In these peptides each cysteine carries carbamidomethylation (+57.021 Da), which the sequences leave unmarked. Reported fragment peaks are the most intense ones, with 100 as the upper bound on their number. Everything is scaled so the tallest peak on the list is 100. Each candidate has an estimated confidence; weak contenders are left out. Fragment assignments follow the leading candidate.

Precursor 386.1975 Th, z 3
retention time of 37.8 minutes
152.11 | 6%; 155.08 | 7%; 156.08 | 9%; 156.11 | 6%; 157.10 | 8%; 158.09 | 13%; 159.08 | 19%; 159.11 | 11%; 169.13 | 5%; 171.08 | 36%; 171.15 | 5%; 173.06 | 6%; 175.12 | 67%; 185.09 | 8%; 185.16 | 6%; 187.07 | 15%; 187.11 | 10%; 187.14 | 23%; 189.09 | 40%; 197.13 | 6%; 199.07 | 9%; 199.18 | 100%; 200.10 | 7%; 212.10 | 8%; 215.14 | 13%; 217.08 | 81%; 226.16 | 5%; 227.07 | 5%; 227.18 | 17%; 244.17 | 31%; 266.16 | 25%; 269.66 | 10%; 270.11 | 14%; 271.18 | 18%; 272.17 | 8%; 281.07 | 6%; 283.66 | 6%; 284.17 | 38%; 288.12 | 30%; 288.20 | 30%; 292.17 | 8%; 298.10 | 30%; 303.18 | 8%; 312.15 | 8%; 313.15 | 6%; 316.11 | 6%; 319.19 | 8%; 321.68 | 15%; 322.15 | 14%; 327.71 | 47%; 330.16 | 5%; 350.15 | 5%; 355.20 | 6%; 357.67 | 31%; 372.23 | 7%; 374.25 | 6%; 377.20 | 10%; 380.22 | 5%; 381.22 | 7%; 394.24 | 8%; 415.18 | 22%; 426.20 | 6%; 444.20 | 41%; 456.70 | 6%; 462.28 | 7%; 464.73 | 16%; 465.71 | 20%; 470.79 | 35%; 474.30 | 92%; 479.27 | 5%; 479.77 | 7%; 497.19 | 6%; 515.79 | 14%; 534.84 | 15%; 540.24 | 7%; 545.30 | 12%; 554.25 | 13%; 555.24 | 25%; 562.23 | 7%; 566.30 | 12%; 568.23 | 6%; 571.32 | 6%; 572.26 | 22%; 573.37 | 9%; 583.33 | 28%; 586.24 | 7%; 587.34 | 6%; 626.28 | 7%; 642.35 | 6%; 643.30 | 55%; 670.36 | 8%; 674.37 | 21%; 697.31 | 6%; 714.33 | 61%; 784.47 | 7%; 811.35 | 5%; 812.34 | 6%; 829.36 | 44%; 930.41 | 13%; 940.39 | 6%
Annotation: 284.17 is y2 +HK; 444.20 is y3 +C; 572.26 is y4 +Q; 643.30 is y5 +A; 322.15 is y5^2; 714.33 is y6 +A; 357.67 is y6^2; 829.36 is y7 +D; 415.18 is y7^2; 930.41 is y8 +T; 465.71 is y8^2; 227.18 is b2 +LL; 266.16 is y2-H2O; 554.25 is y4-H2O; 555.24 is y4-NH3; 697.31 is y6-NH3; 811.35 is y7-H2O; 456.70 is y8-H2O^2; 199.18 is a2; 270.11 is int(TDA-H2O); 288.12 is int(TDA); 312.15 is int(LTD-H2O); 330.16 is int(LTD); 497.19 is int(AQCH)
Best candidate: LLTDAAQCHK - 99%
Modifications: only the fixed ones
Theoretical neutral mass: 1155.5706 Da
Error: +0.0 ppm
Cleavages seen: 7 of 9
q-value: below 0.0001
Residues the ladder does not order: H9-K10
Likely interfering peptide: SKRPNVSVLR (3+, m/z 385.90): 175.12 is y1; 288.20 is y2; 372.23 is b3; 474.30 is y4; 573.37 is y5; 583.33 is b5; 784.47 is y7

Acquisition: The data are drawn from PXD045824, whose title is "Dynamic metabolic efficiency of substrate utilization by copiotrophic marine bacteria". Species in the dataset: Alteromonas macleodii and Ruegeria pomeroyi DSS-3. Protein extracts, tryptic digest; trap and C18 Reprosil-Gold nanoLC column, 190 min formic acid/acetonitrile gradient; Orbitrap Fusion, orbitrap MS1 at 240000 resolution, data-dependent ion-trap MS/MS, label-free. Proteins were subjected to digestion with trypsin. Run on Orbitrap Fusion.